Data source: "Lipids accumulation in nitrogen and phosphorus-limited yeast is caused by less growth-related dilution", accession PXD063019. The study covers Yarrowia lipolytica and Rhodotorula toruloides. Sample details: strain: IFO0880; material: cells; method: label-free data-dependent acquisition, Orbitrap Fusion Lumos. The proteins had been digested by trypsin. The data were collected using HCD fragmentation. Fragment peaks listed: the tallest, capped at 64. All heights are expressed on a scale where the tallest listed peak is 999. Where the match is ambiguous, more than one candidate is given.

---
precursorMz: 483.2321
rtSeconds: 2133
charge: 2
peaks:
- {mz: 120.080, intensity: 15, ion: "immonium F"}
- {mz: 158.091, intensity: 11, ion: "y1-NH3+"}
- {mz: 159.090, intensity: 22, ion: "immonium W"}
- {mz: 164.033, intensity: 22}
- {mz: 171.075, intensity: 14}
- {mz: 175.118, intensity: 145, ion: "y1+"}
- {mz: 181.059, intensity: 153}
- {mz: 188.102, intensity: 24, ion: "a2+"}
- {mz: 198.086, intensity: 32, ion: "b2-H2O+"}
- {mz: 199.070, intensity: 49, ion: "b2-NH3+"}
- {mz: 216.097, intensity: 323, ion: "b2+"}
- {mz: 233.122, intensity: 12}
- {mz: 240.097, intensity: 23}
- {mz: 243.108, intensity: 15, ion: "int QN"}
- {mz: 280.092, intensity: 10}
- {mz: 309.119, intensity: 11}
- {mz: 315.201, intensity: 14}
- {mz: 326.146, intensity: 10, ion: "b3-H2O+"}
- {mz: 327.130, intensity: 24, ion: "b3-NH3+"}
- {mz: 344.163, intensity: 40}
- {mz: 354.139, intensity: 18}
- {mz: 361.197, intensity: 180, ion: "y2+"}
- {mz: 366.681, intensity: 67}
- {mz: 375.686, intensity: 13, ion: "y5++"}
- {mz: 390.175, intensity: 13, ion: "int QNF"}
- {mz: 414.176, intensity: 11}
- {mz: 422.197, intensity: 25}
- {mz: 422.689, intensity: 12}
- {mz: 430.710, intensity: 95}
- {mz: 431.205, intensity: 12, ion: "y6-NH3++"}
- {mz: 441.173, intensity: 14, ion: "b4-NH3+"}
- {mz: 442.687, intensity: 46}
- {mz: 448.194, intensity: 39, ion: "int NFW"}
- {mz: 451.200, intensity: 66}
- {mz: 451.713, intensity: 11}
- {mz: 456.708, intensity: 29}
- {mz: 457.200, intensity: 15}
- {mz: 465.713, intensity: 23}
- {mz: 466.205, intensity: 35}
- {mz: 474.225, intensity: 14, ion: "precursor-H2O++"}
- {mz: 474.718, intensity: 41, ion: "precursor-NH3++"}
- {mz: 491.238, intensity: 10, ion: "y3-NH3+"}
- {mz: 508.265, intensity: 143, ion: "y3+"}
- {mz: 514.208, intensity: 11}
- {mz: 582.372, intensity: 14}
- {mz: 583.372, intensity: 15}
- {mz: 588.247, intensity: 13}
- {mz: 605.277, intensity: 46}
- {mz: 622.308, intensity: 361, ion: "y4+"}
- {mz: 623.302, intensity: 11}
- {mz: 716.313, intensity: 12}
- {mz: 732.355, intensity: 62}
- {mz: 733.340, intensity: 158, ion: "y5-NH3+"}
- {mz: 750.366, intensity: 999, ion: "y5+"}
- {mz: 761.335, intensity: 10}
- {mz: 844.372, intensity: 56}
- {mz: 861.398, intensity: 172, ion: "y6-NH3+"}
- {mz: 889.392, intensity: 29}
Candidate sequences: {"SQQNFWR": 0.99}
PTMs: none
Matched intensity: 73%
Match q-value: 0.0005
Precursor neutral mass: 964.450 Da